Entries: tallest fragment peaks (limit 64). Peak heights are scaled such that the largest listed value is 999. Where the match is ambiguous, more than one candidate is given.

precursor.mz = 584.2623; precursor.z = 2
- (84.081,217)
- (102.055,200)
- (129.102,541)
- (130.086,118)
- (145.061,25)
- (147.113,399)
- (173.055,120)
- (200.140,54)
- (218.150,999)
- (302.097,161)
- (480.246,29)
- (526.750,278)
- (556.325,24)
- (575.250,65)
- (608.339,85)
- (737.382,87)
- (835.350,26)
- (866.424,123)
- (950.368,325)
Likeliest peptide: DGEEEKFDAK [firm]
Precursor error: +0.8 ppm
Cleavages seen: 9 of 9
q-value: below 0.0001
Source protein: Uncharacterized protein (PP_3699, Q88GM2)
Protein positions: 187-196
Organism: Pseudomonas putida
Precursor neutral mass: 1166.510 Da
Residues whose order the peaks leave open: none
Labelled peaks:
84.081 → immonium K-NH3
102.055 → immonium E
129.102 → y1-H2O
130.086 → y1-NH3
145.061 → a2
147.113 → y1
173.055 → b2
200.140 → y2-H2O
218.150 → y2
302.097 → b3
480.246 → y4
526.750 → y9²⁺
575.250 → parent-H2O²⁺
608.339 → y5
737.382 → y6
835.350 → b7
866.424 → y7
950.368 → b8

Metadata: The biological material was derived from Pseudomonas putida KT2440. Experimental condition: strain: PaW85 (KT2440 isogenic); material: whole cells; genotype: rluA deletion; medium: M9 glucose + casamino acids; time: mid-log phase. Enzymatic digestion was performed using trypsin. Run on LTQ Orbitrap XL.